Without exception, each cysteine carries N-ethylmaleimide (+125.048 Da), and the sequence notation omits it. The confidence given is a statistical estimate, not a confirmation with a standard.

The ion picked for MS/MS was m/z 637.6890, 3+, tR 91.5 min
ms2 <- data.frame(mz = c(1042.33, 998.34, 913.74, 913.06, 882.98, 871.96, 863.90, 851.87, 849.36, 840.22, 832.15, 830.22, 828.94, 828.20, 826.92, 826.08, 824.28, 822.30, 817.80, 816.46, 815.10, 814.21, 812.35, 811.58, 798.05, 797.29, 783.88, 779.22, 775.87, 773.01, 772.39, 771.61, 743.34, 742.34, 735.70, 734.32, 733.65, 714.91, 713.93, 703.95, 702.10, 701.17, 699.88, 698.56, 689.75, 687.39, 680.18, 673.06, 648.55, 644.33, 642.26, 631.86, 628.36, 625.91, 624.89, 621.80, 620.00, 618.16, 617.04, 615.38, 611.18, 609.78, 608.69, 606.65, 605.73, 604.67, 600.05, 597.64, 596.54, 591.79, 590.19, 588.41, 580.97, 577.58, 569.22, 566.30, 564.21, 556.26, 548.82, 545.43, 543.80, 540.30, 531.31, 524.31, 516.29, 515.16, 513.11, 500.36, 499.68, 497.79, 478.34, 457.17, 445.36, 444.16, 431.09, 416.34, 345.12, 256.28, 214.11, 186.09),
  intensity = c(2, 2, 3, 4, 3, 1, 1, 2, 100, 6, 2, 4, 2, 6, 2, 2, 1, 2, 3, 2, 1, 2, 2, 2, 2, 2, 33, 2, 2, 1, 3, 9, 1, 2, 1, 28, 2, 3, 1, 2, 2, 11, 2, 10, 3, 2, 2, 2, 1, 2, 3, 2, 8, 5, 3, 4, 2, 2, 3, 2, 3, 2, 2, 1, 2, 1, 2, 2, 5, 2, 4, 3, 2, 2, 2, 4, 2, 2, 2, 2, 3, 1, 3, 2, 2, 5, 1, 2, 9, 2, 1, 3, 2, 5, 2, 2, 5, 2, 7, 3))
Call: NVMVALREPSLGPVMGIK
Assignment confidence: very strong
Monoisotopic mass: 1910.0482 Da; Precursor error: -1.6 ppm; Share of listed intensity explained: 54%; Bond coverage: 10 of 17; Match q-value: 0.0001; Order not shown by the fragments: N1-V2, R7-E8, P9-L11, P13-M15, G16-I17
Fragment annotation: 644.33: y6, 701.17: y7, 499.68: y10 2+, 698.56: y13 2+, 734.32: y14 2+, 783.88: y15 2+, 849.36: y16 2+, 214.11: b2, 345.12: b3, 444.16: b4, 515.16: b5, 628.36: b6, 798.05: b15 2+, 882.98: b17 2+, 186.09: a2, 516.29: b5 isotope, 702.10: y7 isotope

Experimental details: Proteins were digested with trypsin. Spectra were acquired by CID fragmentation; the instrument was Orbitrap Fusion Lumos. Fragment masses are of low resolution, good to about 0.5 m/z.